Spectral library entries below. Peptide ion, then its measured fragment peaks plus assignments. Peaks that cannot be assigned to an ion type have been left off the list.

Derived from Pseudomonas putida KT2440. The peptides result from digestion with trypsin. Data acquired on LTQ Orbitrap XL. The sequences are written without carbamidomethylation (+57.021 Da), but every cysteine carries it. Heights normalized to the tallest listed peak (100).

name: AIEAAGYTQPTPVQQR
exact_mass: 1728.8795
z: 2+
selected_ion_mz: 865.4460
mz: [157.1335, 185.1283, 303.1751, 314.1708, 385.2065, 431.2377, 627.3574, 676.3286, 825.4547, 953.5146, 1054.5641, 1217.6160, 1274.6478, 1345.6926, 1416.7328]
height: [16.3, 18.3, 4.3, 17.5, 14.5, 4.7, 24.3, 4.1, 100.0, 16.6, 41.2, 16.1, 44.6, 13.5, 2.1]
label: ["a2", "b2", "y2", "b3", "b4", "y3", "y5", "b7", "y7", "y8", "y9", "y10", "y11", "y12", "y13"]
Probability: 99%

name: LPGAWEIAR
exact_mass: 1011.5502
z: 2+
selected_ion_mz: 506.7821
mz: [84.0448, 86.0968, 155.0811, 159.0905, 175.1187, 183.1482, 211.1431, 226.1181, 450.2393, 488.2820, 674.3580, 745.4008, 802.4205, 899.4687]
height: [3.6, 92.4, 14.3, 1.6, 14.3, 12.6, 3.7, 11.9, 100.0, 7.8, 16.1, 6.0, 38.7, 6.6]
label: ["Imm-E-H2O", "Imm-L/I", "PG internal", "Imm-W", "y1", "a2", "b2", "PGA internal", "y8^2", "y4", "y5", "y6", "y7", "y8"]
Probability: 99%

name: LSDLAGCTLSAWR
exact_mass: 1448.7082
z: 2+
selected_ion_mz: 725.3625
mz: [173.1289, 175.1191, 201.1241, 229.1189, 298.1393, 316.1508, 361.1998, 387.1873, 432.2372, 519.2671, 632.3541, 733.3970, 893.4346, 950.4510, 1021.4905, 1134.5667, 1249.6019]
height: [2.2, 11.4, 16.1, 4.5, 26.3, 72.6, 2.2, 19.2, 2.2, 16.4, 7.5, 14.5, 26.0, 100.0, 71.7, 7.1, 5.9]
label: ["a2", "y1", "b2", "DL internal", "b3-H2O", "b3", "y2", "SDLA internal", "y3", "y4", "y5", "y6", "y7", "y8", "y9", "y10", "y11"]
Probability: 99%